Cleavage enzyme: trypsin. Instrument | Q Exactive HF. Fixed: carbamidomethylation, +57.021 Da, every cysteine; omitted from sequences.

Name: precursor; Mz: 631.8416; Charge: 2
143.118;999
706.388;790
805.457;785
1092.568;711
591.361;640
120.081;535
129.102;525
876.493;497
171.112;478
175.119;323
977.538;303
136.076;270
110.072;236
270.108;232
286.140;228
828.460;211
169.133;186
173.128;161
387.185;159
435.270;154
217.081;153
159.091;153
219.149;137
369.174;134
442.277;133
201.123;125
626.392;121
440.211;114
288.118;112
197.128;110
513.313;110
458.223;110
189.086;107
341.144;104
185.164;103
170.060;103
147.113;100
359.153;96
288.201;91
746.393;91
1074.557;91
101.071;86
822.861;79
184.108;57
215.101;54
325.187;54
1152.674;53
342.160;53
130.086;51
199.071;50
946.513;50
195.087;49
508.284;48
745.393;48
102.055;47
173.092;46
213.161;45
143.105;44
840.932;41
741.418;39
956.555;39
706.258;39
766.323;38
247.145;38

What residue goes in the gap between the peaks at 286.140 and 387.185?
The match is threonine (T): gap 101.045, residue mass 101.048.

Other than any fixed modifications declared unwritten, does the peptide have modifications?
None.

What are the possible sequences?
AVDTAVDGVFIR
Confidence: near certain, 99%

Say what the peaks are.
| m/z | ion |
|---|---|
| 175.119 | y1 +R |
| 288.201 | y2 +I |
| 435.270 | y3 +F |
| 591.361 | y5 +GV |
| 706.388 | y6 +D |
| 805.457 | y7 +V |
| 876.493 | y8 +A |
| 977.538 | y9 +T |
| 1092.568 | y10 +D |
| 171.112 | b2 +AV |
| 286.140 | b3 +D |
| 387.185 | b4 +T |
| 458.223 | b5 +A |
| 1074.557 | y10-18 |
| 369.174 | b4-18 |
| 440.211 | b5-18 |
| 143.118 | a2 |
| 173.092 | internal TA |
| 189.086 | internal DT-28 |
| 199.071 | internal DT-18 |
| 215.101 | internal VD |
| 217.081 | internal DT |
| 219.149 | internal VF-28 |
| 247.145 | internal VF |
| 270.108 | internal DTA-18 |
| 288.118 | internal DTA |
| 120.081 | imm(F) |